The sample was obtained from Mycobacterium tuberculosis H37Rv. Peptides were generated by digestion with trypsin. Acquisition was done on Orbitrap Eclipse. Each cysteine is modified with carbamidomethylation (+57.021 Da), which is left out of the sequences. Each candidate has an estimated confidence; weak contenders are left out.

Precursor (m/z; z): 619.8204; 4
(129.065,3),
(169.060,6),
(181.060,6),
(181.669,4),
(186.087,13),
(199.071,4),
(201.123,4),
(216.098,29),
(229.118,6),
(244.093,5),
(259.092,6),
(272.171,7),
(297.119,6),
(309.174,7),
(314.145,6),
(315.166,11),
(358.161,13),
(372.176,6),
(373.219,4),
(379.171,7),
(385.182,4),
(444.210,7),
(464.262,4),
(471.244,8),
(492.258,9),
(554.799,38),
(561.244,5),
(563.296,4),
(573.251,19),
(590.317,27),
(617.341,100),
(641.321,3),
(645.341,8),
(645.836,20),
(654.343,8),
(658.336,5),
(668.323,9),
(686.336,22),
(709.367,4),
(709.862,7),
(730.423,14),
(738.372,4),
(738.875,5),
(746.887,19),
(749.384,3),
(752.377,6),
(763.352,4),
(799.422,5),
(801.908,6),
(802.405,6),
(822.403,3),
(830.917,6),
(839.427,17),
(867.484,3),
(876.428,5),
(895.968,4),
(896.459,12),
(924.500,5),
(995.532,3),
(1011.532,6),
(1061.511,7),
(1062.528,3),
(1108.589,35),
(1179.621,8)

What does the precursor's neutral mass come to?
Neutral mass = 4 × (m/z − 1.00728) = 2475.252 Da.

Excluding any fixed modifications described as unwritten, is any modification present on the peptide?
No modification to report.

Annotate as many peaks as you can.
617.34: y5 | 554.80: y10 2+ | 1108.59: y10 | 216.10: b2 | 590.32: y11 2+ | 686.34: b6 | 645.84: y12-NH3 2+ | 573.25: b5 | 746.89: y14 2+ | 839.43: y16 2+ | 730.42: y6 | 358.16: internal VEE | 186.09: internal GQ | 315.17: b3 | 668.32: b6-H2O | 492.26: internal PSGHI | 645.34: y12-H2O 2+ | 1179.62: y11 | 654.34: y12 2+ | 471.24: internal VEEI | 272.17: y2 | 444.21: b4 | 709.86: y13-NH3 2+ | 379.17: internal PSGH | 309.17: y5 2+ | 830.92: y16-NH3 2+ | 802.41: y15-NH3 2+ | 372.18: internal EEI | 229.12: internal VE | 314.15: internal QGQ | 259.09: internal EE | 801.91: y15-H2O 2+ | 1011.53: y9 | 738.88: y14-NH3 2+ iso1 | 799.42: b7 | 658.34: a6 | 924.50: y8 | 385.18: internal GQQA | 201.12: internal VE-CO | 738.37: y14-NH3 2+ | 709.37: y13-H2O 2+ | 199.07: b2-NH3 | 895.97: y17 2+ | 373.22: y3 | 867.48: y7

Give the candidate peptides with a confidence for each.
SQVEEIIGQGQQAPSGHIPFTPR, probability 99%

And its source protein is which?
ATP-dependent Clp protease ATP-binding subunit ClpC1 (clpC1, P9WPC9), residues 61 to 83.

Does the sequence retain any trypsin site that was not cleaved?
No.

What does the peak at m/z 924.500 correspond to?
The peak at m/z 924.500 is the ion y8, which here means the last 8 residues (GHIPFTPR), charge 1+.